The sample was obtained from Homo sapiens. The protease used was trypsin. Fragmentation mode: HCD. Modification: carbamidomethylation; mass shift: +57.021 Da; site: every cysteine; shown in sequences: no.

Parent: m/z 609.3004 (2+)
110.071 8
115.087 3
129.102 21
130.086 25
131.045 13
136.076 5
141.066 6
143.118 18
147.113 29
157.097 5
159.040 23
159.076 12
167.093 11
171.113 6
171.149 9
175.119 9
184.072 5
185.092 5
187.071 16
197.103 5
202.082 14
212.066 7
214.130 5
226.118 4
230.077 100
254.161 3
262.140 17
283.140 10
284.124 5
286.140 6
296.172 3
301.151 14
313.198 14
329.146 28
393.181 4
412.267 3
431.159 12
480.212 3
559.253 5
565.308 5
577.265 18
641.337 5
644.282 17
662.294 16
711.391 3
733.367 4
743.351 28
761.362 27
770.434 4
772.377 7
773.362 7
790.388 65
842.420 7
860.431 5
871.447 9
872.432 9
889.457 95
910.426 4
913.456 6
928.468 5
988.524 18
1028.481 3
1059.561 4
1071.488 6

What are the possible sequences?
1. (carb)-DAVVGRPSMDK: 99%

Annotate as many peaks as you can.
{"y1-H2O": 129.102, "y1-NH3": 130.086, "a1": 131.045, "int AV-CO": 143.118, "y1": 147.113, "int VG": 157.097, "b1": 159.040, "int AV": 171.113, "int PS": 185.092, "a2": 202.082, "b2-H2O": 212.066, "int GR": 214.130, "b2": 230.077, "int RP": 254.161, "y2": 262.140, "a3": 301.151, "int VGR": 313.198, "b3": 329.146, "y3": 393.181, "int VVGR": 412.267, "int PSMD": 431.159, "y4": 480.212, "y5-H2O": 559.253, "y5": 577.265, "b6": 641.337, "y6": 733.367, "y7-H2O": 772.377, "y7-NH3": 773.362, "y7": 790.388, "y8-H2O": 871.447, "y8-NH3": 872.432, "y8": 889.457, "y9": 988.524, "y10": 1059.561, "b10": 1071.488}

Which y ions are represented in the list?
y1, y2, y3, y4, y5, y6, y7, y8, y9 and y10.

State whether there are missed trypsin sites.
None present.

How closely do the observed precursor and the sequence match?
m/z (calc) = 609.3008; error = -0.6 ppm.